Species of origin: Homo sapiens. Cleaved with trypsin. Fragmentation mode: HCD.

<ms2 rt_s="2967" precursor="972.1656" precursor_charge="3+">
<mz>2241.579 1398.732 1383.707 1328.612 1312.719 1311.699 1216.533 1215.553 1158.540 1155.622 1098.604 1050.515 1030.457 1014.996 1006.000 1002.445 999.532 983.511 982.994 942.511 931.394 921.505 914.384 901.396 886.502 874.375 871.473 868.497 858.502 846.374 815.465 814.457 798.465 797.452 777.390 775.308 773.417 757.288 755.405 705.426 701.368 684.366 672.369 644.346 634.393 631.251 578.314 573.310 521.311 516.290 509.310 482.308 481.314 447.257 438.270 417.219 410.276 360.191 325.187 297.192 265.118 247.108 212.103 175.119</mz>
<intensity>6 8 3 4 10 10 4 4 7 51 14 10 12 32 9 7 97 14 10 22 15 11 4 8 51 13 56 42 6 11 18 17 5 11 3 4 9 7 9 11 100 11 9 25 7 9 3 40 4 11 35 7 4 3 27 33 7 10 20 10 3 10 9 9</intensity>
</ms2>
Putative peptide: YTLPGGLLAPGGNSM[+15.9949]ASGVGVGAGLGAGVNQR - very high
PTMs: oxidation on M15; Elemental formula: C124H204N38O41S; Error: -0.6 ppm; Explained intensity: 76%; Taxon: Homo sapiens; Order not shown by the fragments: Y1-T2, L3-L8, P10-A16, G18-V19, N30-Q31
Identified fragments: y1 175.119, y3 417.219, y4 516.290, y5 573.310, y6 644.346, y7 701.368, y8 814.457, y9 871.473, y10 942.511, y11 999.532, y12 1098.604, y13 1155.622, y13²⁺ 578.314, y15 1311.699, y16 1398.732, y23²⁺ 1014.996, y24²⁺ 1050.515, b2 265.118, b8 815.465, b9 886.502, y23-CH4SO²⁺ 982.994, b2-H2O 247.108, b3-H2O 360.191, b7-H2O 684.366, b8-H2O 797.452, b9-H2O 868.497, a9 858.502, internal PGG 212.103, internal LPGG 325.187, internal PGGLL 438.270, internal PGGLLA 509.310